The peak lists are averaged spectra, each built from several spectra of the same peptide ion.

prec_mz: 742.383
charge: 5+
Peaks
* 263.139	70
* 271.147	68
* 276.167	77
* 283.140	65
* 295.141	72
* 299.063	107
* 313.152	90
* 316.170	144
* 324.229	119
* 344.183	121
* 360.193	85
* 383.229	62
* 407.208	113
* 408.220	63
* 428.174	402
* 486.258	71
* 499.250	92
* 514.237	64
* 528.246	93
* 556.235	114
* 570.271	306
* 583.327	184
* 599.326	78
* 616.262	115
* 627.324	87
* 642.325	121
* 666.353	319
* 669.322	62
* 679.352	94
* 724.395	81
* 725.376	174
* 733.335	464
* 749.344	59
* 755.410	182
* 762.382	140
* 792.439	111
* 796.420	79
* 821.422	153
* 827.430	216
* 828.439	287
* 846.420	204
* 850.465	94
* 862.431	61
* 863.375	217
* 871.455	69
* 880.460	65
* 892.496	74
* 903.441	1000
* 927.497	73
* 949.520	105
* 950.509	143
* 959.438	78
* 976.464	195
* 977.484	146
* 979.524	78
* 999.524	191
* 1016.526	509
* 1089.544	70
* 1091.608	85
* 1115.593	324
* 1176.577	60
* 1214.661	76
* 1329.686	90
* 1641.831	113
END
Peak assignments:
276.167  y2
407.208  y3
570.271  y4
733.335  y5
846.420  y6
903.441  y7
1016.526  y8
1115.593  y9
1214.661  y10
1329.686  y11
1641.831  y14
821.422  y14++
927.497  y16++
679.352  y31^5
316.170  b3
863.375  b8
976.464  b9
1089.544  b10
1176.577  b11
599.326  y10-NH3++
959.438  b9-NH3
283.140  internal PAN
295.141  internal PSQ-H2O
313.152  internal PSQ
324.229  internal PII
428.174  internal PSQD
Best match: ALMMSTNNILSPANGEPIIVPSQDVVLGLYYMTR [99%]
Protein: DNA-directed RNA polymerase subunit beta' (rpoC, P0A8T7); Position in protein: 482-515; Order not fixed by the main ion series: A1-M3, M4-N8, P12-I18, I19-V20, P21-Q23, T33-R34

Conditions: The sample under study is from Escherichia coli. Fragmentation technique: HCD.